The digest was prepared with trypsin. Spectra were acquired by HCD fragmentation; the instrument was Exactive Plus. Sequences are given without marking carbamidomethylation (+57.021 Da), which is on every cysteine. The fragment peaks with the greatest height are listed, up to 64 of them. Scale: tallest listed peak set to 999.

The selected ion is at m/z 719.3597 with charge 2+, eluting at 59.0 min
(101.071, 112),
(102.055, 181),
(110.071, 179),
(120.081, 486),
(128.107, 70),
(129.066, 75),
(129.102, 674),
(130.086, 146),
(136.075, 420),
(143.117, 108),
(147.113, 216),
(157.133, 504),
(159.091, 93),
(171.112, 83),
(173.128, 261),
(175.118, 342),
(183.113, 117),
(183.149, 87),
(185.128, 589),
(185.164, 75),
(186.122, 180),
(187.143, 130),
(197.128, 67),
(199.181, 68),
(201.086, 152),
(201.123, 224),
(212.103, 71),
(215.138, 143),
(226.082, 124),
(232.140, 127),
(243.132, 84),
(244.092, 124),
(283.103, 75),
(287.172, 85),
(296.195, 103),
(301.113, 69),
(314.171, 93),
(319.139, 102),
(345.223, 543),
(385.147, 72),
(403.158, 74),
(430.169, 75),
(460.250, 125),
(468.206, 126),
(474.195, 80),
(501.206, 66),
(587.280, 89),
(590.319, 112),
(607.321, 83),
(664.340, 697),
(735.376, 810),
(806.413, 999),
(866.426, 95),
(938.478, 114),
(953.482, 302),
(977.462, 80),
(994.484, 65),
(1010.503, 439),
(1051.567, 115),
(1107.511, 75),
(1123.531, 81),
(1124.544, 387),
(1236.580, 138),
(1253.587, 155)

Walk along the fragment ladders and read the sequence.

The precursor ion at m/z 719.3597 carries charge 2+, so its neutral mass is 1436.705 Da.

Reading the y ions from the C-terminus, with water plus a proton (19.018) as the start:
y1 175.118: +156.100 = R
y2 232.140: +57.022 = G
y3 345.223: +113.083 = L/I
y4 460.250: +115.027 = D
y5 607.321: +147.071 = F
y6 664.340: +57.019 = G
y7 735.376: +71.036 = A
y8 806.413: +71.037 = A
y9 953.482: +147.069 = F
y10 1010.503: +57.021 = G
y11 1124.544: +114.041 = N
y12 1253.587: +129.043 = E
MH+ - last y ion: 184.13 = a gap that may be A + L/I (this step gives no order)

b ladder (N-terminus first), start = proton (1.007):
b2 185.128: +184.121 = a gap that may be A + L/I (this step gives no order)
b3 314.171: +129.043 = E

Putting the steps together: [184.121 Da]ENGFAAGFDLGR. This is not a full sequence. L is written for L/I.

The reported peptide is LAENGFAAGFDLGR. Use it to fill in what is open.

184.121 = LA (calculated 184.121)
Peptide mass: 1436.705 Da (calculated).

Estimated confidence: 99%
Identified fragments: y1 +R (175.12); y2 +G (232.14); y3 +L (345.22); y4 +D (460.25); y5 +F (607.32); y6 +G (664.34); y7 +A (735.38); y8 +A (806.41); y9 +F (953.48); y10 +G (1010.50); y11 +N (1124.54); y12 +E (1253.59); b2 +LA (185.13); b3 +E (314.17); y11-17 (1107.51); b5-17 (468.21); a2 (157.13); AG-28 internal (101.07); AG internal (129.07); LG-28 internal (143.12); LG internal (171.11); AE internal (201.09); EN-18 internal (226.08); EN internal (244.09); ENG-18 internal (283.10); ENG internal (301.11); NGF internal (319.14); immonium E (102.06); immonium F (120.08)